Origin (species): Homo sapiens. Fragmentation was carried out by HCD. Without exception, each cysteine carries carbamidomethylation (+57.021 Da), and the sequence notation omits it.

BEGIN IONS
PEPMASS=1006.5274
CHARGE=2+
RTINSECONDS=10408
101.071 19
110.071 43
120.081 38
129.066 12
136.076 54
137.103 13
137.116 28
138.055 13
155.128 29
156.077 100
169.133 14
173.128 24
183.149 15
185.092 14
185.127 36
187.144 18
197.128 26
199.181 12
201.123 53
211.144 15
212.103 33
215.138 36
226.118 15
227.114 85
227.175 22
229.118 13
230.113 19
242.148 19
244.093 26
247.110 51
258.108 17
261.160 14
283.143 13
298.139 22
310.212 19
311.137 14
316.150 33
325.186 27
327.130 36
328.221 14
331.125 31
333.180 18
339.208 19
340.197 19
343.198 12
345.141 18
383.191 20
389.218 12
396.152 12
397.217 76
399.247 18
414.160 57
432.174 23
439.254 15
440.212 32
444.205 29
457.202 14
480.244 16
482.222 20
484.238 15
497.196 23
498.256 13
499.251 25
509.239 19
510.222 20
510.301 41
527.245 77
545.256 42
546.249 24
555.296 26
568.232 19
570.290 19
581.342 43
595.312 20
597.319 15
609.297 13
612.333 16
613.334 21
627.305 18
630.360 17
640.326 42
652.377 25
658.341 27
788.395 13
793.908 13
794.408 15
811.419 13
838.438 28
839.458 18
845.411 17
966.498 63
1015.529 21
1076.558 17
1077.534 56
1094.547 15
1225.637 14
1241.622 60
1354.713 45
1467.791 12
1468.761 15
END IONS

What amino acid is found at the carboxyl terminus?
Histidine, symbol H.

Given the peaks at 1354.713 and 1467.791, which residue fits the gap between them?
The spacing of 113.078 matches leucine or isoleucine (L/I), whose residue mass is 113.084.

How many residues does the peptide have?
Residue count: 20.

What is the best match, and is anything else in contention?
{"LSDQTILFQGAGEAALGIAH": 0.99}

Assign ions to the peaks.
y(1) 156.08
y(2) 227.11
y(3) 340.20
y(4) 397.22
y(5) 510.30
y(6) 581.34
y(7) 652.38
y(9) 838.44
y(11) 966.50
y(12) 1094.55
y(13) 1241.62
y(14) 1354.71
y(15) 1467.79
b(2) 201.12
b(3) 316.15
b(4) 444.21
b(5) 545.26
b(6) 658.34
y(12)-H2O 1076.56
y(12)-NH3 1077.53
b(3)-H2O 298.14
b(5)-H2O 527.25
b(6)-H2O 640.33
a(2) 173.13
internal-GA 129.07
internal-AL 185.13
internal-TI-CO 187.14
internal-TI-H2O 197.13
internal-IL-CO 199.18
internal-QT-H2O 212.10
internal-TI 215.14
internal-IL 227.18
internal-QT 230.11
internal-ALG 242.15
internal-DQ 244.09
internal-AGE 258.11
internal-LF 261.16
internal-TIL-H2O 310.21
internal-QTI-H2O 325.19
internal-DQT-H2O 327.13
internal-TIL 328.22
internal-SDQ 331.13
internal-QTI 343.20
internal-DQT 345.14
internal-LFQ 389.22
internal-SDQT 432.17
imm(Q) 101.07
imm(H) 110.07
imm(F) 120.08

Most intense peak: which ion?
m/z 156.077 is labelled y(1), which refers to the last residue (H), charge 1+.

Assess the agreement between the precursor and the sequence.
A theoretical m/z of 1006.5260 puts the error at +1.4 ppm.

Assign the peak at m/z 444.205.
Peak at m/z 444.205, assigned b(4): the first 4 residues (LSDQ), charge 1+.